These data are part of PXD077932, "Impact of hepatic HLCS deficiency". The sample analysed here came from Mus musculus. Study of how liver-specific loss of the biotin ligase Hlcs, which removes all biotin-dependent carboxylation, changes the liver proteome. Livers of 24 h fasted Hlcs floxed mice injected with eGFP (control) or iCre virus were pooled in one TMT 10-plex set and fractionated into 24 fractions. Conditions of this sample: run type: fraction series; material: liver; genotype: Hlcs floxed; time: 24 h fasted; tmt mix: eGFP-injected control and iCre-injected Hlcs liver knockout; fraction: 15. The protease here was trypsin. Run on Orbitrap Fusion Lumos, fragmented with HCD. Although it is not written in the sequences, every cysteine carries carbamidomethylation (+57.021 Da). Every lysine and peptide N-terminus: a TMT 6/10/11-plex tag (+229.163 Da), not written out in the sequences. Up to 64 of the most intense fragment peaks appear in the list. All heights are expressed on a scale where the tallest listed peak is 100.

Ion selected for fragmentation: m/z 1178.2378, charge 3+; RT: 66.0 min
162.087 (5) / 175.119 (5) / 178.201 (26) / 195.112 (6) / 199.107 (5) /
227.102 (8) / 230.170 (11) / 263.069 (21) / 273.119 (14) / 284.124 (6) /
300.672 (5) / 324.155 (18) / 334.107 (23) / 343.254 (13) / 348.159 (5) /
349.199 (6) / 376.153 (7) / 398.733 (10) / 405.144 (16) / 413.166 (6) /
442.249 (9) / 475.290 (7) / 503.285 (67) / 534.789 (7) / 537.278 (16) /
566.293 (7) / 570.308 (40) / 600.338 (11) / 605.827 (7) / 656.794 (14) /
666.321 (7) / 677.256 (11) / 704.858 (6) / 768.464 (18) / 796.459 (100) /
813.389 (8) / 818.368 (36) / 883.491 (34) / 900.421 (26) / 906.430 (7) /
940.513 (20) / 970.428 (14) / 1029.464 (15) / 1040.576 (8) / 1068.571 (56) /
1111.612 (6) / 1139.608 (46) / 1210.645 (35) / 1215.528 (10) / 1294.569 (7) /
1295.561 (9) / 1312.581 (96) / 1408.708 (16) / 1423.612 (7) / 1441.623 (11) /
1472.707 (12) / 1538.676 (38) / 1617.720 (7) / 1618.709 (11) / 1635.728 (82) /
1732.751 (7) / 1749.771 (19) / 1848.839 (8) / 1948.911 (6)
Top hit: LCPPVSGQAAM[Oxidation]DIVVNPPEPGEESFEQFSR
Probability: 0.99
Could also be: none
Modifications: oxidation on M11
Matched intensity: 86%
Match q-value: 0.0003
Protein: Alanine aminotransferase 2 (Gpt2, Q8BGT5)
Residues: 374-403
Taxon: Mus musculus
Precursor neutral mass: 3531.692 Da
Residues the ladder does not order: P4-V5, M11-D12, I13-V14, G21-E22, Q27-S29
Fragment ions: 796.459 b5, 1312.581 y11, 1635.728 y14, 503.285 b2, 1068.571 b8, 1139.608 b9, 1538.676 y13, 818.368 y14^2+, 1210.645 b10, 883.491 b6, 900.421 y7, 334.107 int. AM[Oxidation]D, 263.069 int. M[Oxidation]D, 940.513 b7, 1749.771 y15, 324.155 int. PPE, 768.464 a5, 405.144 int. AAM[Oxidation]D, 537.278 y4, 1408.708 b12-CH4SO, 1029.464 y8, 656.794 y11^2+, 273.119 int. SGQ, 343.254 b1, 1472.707 b12, 1441.623 y12, 600.338 b3, 1618.709 y14-NH3, 230.170 whole tag, 1215.528 y10, 1295.561 y11-NH3, 1848.839 y16, 1040.576 a8, 227.102 int. PE, 813.389 y6, 1617.720 y14-H2O, 666.321 y5, 376.153 int. M[Oxidation]DI, 566.293 int. PPVSGQ, 475.290 a2, 1423.612 y12-H2O, 1732.751 y15-NH3, 1294.569 y11-H2O, 284.124 int. EPG, 195.112 int. PP, 1111.612 a9, 413.166 int. EPGE, 175.119 y1, 199.107 int. PE-CO